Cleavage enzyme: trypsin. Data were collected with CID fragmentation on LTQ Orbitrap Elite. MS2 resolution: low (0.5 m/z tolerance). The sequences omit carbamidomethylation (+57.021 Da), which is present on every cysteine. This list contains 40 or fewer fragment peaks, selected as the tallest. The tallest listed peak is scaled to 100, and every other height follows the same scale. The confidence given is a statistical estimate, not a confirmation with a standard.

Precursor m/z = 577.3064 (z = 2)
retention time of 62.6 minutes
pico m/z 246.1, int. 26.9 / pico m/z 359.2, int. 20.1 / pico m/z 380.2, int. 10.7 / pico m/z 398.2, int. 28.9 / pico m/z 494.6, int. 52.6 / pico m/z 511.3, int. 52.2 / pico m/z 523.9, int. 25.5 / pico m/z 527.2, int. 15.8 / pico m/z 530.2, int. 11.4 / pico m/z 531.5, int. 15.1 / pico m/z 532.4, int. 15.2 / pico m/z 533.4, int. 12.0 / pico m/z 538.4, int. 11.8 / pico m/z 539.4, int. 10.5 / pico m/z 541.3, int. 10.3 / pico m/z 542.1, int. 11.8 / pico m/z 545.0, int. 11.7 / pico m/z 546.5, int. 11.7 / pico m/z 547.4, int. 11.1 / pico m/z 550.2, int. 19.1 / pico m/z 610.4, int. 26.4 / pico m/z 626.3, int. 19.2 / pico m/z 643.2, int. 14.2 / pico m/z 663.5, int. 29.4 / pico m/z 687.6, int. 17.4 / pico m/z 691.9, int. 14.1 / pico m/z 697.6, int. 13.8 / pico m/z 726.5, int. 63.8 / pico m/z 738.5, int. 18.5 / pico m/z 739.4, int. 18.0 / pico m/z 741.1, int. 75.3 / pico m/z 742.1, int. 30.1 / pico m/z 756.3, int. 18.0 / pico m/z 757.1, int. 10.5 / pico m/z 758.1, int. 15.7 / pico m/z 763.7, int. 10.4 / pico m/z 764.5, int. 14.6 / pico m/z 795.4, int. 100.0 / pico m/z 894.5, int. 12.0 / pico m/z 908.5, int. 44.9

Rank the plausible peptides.
MNIGQVLEIH
Confidence: 99%

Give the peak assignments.
511.3 [y4], 610.4 [y5], 795.4 [y7], 908.5 [y8], 246.1 [b2], 359.2 [b3], 643.2 [b6], 756.3 [b7], 380.2 [y3-H2O], 527.2 [b5-NH3], 626.3 [b6-NH3], 398.2 [y3 or b4-H2O], 738.5 [y6 or b7-H2O], 757.1 [b7 isotope]

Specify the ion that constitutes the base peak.
For m/z 795.4, the assignment is y7: the last 7 residues (GQVLEIH), charge 1+.

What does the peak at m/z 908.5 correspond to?
What appears at m/z 908.5 is y8, namely the last 8 residues (IGQVLEIH), charge 1+.

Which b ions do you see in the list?
b2, b3, b6 and b7.

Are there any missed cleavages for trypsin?
Zero missed sites.